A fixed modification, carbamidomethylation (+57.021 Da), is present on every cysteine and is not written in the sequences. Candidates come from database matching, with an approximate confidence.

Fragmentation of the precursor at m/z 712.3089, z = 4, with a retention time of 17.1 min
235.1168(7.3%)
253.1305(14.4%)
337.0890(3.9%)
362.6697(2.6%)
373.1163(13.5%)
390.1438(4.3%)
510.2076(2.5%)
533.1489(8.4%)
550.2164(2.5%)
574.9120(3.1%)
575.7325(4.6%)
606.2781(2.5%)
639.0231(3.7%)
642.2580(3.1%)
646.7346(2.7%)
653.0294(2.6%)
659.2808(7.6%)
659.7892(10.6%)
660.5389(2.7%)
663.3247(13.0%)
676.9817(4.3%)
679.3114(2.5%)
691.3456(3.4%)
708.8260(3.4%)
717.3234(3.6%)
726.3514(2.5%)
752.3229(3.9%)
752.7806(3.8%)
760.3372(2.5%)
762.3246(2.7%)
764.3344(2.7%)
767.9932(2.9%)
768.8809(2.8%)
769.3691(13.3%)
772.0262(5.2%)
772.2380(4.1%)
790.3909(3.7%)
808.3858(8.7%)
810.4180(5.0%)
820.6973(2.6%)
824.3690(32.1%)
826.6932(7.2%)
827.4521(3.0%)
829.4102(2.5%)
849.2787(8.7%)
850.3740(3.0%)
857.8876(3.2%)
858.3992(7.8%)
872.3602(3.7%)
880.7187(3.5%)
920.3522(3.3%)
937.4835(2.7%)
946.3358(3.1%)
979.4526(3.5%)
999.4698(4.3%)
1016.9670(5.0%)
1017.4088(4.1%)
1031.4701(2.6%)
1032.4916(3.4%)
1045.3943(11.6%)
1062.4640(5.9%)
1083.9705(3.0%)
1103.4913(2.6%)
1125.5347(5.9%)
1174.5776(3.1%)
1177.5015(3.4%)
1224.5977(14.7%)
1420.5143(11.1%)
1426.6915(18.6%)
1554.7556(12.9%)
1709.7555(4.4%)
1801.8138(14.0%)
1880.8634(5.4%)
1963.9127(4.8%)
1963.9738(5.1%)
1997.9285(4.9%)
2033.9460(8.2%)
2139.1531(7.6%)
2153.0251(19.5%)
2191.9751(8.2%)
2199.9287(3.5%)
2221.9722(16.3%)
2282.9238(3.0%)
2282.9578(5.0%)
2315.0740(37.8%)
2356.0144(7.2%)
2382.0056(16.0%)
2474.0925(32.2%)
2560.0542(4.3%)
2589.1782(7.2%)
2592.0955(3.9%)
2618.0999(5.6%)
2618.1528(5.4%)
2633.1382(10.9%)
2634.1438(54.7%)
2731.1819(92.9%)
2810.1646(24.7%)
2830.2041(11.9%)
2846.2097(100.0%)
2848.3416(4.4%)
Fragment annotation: y2 +PH (253.1305), y9 (1125.5347), y10 +V (1224.5977), y11^2 +T (663.3247), y12 +T (1426.6915), y13 +Q (1554.7556), y14^2 +C (857.8876), y15 +S (1801.8138), y17 +PV (1997.9285), y17^2 (999.4698), y19^3 +CR (772.0262), y20 +C (2474.0925), y21 +C (2634.1438), y22 +P (2731.1819), b3 +DPC (373.1163), b4 +C (533.1489), b6 +CR (849.2787), b7 +P (946.3358), b8 +V (1045.3943), b10^2 +SC (646.7346), b11 +Q (1420.5143), y2-H2O (235.1168), y13-H2O^2 (768.8809), y13-NH3^2 (769.3691), b12-NH3^2 (752.7806), a8 (1017.4088), prec (2846.2097), int CQT (390.1438)
Likeliest peptide: DPCCCRPVSCQTTVCRPVTCVPH - near certain, 99%
Modifications: only the fixed ones | Error: +2.0 ppm | Intensity explained: 52% | Backbone bonds with an ion: 14 of 22 | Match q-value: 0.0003 | Neutral mass: 2845.206 Da | Termini: one end was not made by the enzyme | Order taken from the database: C5-R6, C15-V21, P22-H23

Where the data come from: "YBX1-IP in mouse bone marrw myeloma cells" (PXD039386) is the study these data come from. Species of origin: Mus musculus. Conditions of this sample: material: bone marrow myeloma cells; treatment: immunoprecipitation with anti-YBX1 antibody; extract: YBX1 immunoprecipitate, in-gel trypsin digest. The sample was digested using trypsin. Peptides were fragmented with CID and the spectra were recorded on Q Exactive HF.